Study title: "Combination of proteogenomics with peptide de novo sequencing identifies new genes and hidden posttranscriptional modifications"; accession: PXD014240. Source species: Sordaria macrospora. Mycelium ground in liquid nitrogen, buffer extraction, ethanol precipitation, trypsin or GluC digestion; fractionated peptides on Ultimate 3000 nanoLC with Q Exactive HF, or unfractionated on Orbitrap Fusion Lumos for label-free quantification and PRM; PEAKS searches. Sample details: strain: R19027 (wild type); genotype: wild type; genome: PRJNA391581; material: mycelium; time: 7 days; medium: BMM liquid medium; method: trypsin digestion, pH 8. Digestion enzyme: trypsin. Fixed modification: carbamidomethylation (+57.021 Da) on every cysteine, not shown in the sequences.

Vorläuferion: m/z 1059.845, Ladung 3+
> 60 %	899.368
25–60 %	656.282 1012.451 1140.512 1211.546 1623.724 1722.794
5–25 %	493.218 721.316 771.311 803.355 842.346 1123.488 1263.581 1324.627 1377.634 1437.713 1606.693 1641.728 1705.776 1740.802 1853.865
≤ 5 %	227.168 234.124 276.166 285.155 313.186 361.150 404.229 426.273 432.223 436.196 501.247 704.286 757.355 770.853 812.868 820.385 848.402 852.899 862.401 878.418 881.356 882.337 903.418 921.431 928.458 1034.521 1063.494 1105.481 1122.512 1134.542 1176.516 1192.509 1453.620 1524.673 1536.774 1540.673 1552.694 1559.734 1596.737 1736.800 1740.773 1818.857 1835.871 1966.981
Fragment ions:
y2 +TR 276.166
y3 +C 436.196
y4 +G 493.218
y5 +Y 656.282
y6 +D 771.311
y7 +A 842.346
y8 +G 899.368
y9 +I 1012.451
y10 +Q 1140.512
y11 +A 1211.546
y12 +L 1324.627
y13 +L 1437.713
y14 +V 1536.774
b3 +VAN 285.155
b4 +F 432.223
b7 +SSD 721.316
b8 +V 820.385
b10 +KD 1063.494
b11 +A 1134.542
b12 +E 1263.581
b13 +N 1377.634
b14 +Y 1540.673
b14(2+) 770.853
b15 +T 1641.728
b16 +V 1740.802
b17 +L 1853.865
b18 +L 1966.981
y8-18 881.356
y8-17 882.337
y10-18 1122.512
y10-17 1123.488
b5-18 501.247
b7-17 704.286
b8-17 803.355
b15-18 1623.724
b15-17(2+) 812.868
b16-18 1722.794
b16-17(2+) 862.401
b17-18 1835.871
a4 404.229
internal LAQ 313.186
internal LLAQ 426.273
ID: VANFSSDVKDAENYTVLLAQIGADYGCTR
Match probability: 0.99
Close rivals: none in contention
Elemental formula: C137H213N37O48S
Cleavages seen: 22 of 28
Protein match: Fimbrin (SMACR_06170, A0A8S8ZRL9)
Location: 311-339
Precursor neutral mass: 3176.513 Da
Order not fixed by the main ion series: V1-N3, S5-D7, K9-D10, T28-R29